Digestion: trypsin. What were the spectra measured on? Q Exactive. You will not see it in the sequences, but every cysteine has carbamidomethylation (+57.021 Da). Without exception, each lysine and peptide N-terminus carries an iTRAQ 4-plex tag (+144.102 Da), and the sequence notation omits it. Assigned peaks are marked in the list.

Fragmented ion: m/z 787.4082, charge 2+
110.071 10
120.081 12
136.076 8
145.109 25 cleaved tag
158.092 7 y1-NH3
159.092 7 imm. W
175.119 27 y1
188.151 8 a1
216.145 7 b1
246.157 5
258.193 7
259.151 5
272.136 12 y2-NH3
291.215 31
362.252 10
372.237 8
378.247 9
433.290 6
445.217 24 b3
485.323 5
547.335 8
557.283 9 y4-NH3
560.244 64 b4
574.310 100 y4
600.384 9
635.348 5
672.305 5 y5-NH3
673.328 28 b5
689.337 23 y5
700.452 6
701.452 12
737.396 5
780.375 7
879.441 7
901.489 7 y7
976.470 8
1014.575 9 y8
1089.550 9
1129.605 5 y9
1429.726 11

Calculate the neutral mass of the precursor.
1572.802 Da, obtained as 2 × (m/z − 1.00728).

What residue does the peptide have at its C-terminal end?
R, arginine.

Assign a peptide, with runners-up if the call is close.
ANDDIIVN[Deamidated]WVNR
Est. probability: 99%

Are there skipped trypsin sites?
None present.